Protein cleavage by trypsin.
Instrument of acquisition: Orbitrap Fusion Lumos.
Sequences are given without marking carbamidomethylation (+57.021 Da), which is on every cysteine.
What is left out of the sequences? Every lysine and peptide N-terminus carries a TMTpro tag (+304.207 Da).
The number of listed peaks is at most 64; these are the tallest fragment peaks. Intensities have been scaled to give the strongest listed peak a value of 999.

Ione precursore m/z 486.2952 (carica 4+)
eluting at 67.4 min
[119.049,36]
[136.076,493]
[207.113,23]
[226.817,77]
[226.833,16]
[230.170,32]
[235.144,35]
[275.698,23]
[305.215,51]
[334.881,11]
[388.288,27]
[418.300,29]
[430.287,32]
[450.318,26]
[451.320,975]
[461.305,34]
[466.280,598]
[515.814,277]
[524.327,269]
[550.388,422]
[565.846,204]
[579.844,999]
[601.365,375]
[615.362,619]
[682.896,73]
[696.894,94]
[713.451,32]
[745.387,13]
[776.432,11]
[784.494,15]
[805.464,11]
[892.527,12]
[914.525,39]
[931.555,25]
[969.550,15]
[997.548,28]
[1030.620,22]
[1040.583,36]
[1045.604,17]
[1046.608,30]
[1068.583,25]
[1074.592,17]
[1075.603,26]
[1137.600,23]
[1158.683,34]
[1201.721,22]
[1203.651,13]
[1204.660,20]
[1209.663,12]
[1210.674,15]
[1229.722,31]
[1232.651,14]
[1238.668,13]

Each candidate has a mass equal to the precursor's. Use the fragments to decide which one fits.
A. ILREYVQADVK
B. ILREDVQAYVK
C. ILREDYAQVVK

B, that is, ILREDVQAYVK.

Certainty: 99%
What each peak is: y1 451.320, y2 550.388, y2++ 275.698, y3 713.451, y4 784.494, b1 418.300, b5 931.555, b5++ 466.280, b6 1030.620, b6++ 515.814, b7 1158.683, b7++ 579.844, b8 1229.722, b8++ 615.362, b9++ 696.894, y8-NH3 1238.668, b5-NH3 914.525, a8 1201.721, imm(Y) 136.076, cleaved tag 305.215